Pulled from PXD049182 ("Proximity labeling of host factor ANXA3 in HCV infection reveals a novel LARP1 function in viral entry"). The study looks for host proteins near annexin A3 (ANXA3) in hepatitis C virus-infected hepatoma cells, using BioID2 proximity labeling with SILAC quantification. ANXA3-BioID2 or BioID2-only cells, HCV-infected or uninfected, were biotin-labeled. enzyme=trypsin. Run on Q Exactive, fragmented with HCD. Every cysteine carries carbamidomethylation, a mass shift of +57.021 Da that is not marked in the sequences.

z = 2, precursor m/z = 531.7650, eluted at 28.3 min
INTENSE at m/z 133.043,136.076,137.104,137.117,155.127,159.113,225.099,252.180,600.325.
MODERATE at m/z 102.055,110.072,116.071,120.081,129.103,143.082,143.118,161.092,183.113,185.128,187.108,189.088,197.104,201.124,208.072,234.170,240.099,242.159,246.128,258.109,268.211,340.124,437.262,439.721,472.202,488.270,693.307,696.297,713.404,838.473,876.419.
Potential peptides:
1. SVEVEGYGSK(+8.01) | 30%
What each peak is:
imm E	102.055
imm Y	136.076
y1-H2O	137.117
y1	155.127
a2	159.113
b2	187.108
y2	242.159
y8	876.419